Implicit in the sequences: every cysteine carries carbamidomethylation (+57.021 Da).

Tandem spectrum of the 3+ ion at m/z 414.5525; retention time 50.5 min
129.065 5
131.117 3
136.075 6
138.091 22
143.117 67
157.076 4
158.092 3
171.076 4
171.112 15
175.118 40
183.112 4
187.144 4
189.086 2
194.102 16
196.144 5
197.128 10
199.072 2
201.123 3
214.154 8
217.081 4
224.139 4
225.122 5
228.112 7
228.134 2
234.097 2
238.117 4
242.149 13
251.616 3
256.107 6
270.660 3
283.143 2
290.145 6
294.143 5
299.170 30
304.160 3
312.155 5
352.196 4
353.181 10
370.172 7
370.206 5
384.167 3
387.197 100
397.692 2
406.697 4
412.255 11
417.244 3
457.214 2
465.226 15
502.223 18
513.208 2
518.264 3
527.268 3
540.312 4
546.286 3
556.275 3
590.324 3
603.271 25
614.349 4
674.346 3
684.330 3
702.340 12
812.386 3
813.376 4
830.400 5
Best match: GIQLQVTDPDR (confidence 99%)
Modified residues: none
Formula: C52H88N16O19
Theoretical neutral mass: 1240.6412 Da
Intensity explained: 72%
Backbone bonds with an ion: 9 of 10
Protein's organism: Nitrososphaera viennensis
Marked peaks: 143.117 = a2 | 158.092 = y1-NH3 | 171.112 = b2 | 175.118 = y1 | 183.112 = internal VT-H2O | 189.086 = internal TD-CO | 194.102 = y3^2 | 199.072 = internal TD-H2O | 201.123 = internal VT | 214.154 = internal IQ-CO | 217.081 = internal TD | 228.134 = internal QV | 242.149 = internal IQ | 251.616 = y4^2 | 290.145 = y2 | 299.170 = b3 | 370.172 = y3-NH3 | 370.206 = internal QLQ | 387.197 = y3 | 406.697 = y7-H2O^2 | 412.255 = b4 | 502.223 = y4 | 527.268 = y9-H2O^2 | 540.312 = b5 | 603.271 = y5 | 684.330 = y6-H2O | 702.340 = y6 | 812.386 = y7-H2O | 813.376 = y7-NH3 | 830.400 = y7

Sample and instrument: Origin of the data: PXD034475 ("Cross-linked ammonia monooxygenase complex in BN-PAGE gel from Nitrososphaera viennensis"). In terms of species, the sample is from Nitrososphaera viennensis EN76. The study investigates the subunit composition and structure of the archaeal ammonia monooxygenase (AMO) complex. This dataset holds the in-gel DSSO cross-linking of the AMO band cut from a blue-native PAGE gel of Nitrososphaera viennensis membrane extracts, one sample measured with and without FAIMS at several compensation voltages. Sample details: strain: EN76; material: membrane protein complex (ammonia monooxygenase band); treatment: DSSO cross-linking; medium: freshwater medium with ammonium chloride and pyruvate, continuous culture; extract: DDM membrane extract, BN-PAGE band 7. Protein cleavage by trypsin. Fragmentation by HCD; spectra measured on Q Exactive HF.